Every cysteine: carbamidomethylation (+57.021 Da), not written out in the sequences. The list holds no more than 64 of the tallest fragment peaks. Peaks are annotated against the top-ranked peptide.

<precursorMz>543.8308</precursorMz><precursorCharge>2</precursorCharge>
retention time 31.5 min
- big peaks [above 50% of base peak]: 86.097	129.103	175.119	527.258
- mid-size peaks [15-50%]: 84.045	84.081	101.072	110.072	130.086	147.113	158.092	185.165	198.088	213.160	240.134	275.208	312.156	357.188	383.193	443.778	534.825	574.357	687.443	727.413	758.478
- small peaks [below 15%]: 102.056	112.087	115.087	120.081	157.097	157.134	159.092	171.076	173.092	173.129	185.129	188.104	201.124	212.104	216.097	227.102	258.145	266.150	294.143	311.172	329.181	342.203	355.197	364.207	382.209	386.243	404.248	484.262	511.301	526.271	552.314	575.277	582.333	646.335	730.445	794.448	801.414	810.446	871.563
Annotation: 147.11 = y1 +K, 275.21 = y2 +K, 404.25 = y3 +E, 574.36 = y5 +GL, 687.44 = y6 +L, 758.48 = y7 +A, 871.56 = y8 +L, 216.10 = b2 +QS, 329.18 = b3 +L, 129.10 = y1-H2O, 130.09 = y1-NH3, 386.24 = y3-H2O, 198.09 = b2-H2O, 311.17 = b3-H2O, 312.16 = b3-NH3, 382.21 = b4-H2O, 383.19 = b4-NH3, 552.31 = b6-H2O, 794.45 = b8-H2O, 101.07 = a1, 188.10 = a2, 534.83 = parent-H2O++, 84.05 = immonium E-H2O, 84.08 = immonium K-NH3, 86.10 = immonium L/I, 102.06 = immonium E
Peptide call: QSLALGLEKK
Probability correct: 0.99
Modified residues: none
Chemical formula: C48H87N13O15
Calculated monoisotopic mass: 1085.6445 Da
Precursor mass error: +2.4 ppm
Matched intensity: 52%
Bonds covered: 7 of 9

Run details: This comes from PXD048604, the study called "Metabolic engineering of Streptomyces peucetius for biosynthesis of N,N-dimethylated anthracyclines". Sample: Streptomyces peucetius subsp. caesius. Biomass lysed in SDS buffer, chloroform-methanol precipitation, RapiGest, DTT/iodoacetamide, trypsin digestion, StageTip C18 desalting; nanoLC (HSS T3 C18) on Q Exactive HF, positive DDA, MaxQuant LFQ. The digest was prepared with trypsin. The fragmentation method was HCD, and the measurements were made on Q Exactive HF.